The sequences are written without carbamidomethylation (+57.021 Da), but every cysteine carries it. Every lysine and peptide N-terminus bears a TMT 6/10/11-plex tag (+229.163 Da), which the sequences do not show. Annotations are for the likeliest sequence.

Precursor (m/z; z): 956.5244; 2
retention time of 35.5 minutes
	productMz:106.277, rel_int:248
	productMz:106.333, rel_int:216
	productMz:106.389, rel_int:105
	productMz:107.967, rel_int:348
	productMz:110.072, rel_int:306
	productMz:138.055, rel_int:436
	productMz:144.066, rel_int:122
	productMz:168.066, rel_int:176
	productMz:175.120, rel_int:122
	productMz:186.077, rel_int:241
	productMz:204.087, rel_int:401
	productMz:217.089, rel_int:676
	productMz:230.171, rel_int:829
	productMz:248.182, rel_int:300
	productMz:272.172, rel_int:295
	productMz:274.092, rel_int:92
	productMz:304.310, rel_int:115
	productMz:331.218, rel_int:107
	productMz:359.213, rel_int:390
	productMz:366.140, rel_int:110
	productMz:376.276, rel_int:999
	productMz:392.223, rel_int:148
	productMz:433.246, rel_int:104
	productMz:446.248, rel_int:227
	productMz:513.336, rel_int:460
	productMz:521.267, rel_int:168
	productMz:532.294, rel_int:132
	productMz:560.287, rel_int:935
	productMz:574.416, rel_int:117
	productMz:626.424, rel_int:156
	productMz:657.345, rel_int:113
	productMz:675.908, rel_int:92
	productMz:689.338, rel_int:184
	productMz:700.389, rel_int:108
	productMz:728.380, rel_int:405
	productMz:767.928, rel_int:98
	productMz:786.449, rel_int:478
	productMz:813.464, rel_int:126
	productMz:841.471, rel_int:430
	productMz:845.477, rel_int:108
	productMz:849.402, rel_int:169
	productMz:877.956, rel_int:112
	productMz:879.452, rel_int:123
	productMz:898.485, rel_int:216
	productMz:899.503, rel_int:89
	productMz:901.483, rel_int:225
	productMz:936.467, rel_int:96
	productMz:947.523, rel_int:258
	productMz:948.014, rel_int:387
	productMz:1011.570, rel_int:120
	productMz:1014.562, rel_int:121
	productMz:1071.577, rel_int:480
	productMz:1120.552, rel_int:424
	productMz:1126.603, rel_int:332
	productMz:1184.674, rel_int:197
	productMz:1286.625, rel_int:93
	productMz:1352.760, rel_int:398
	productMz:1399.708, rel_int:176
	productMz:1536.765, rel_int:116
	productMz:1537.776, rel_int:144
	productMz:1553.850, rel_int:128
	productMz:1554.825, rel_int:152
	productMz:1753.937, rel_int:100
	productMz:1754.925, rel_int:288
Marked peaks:
376.276: y1 +K
513.336: y2 +H
626.424: y3 +L
786.449: y4 +C
901.483: y5 +D
1014.562: y6 +I
1071.577: y7 +G
1184.674: y8 +L
1352.760: y10 +PA
1553.850: y12 +SN
359.213: b1 +E
446.248: b2 +S
560.287: b3 +N
657.345: b4 +P
728.380: b5 +A
841.471: b6 +L
898.485: b7 +G
1011.570: b8 +I
1126.603: b9 +D
1286.625: b10 +C
1399.708: b11 +L
1536.765: b12 +H
331.218: a1
532.294: a3
700.389: a5
813.464: a6
947.523: precursor-H2O++
948.014: precursor-NH3++
110.072: imm H
230.171: cleaved tag
1537.776: b12 isotope
Matches:
  ESNPALGIDCLHK - 99%
Modifications: only the fixed ones
Calculated monoisotopic mass: 1911.0290 Da
Precursor mass error: +2.8 ppm
From protein: T-complex protein 1 subunit epsilon (Cct5, Q68FQ0)
Species: Rattus norvegicus

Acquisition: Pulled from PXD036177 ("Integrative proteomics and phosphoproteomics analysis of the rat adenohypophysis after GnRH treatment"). The sample derives from Rattus norvegicus. Recorded for this sample: material: adenohypophysis; multiplexed conditions: negative control and GnRH (gonadorelin) treated. The sample was digested using trypsin. Spectra were recorded on Q Exactive HF using HCD fragmentation.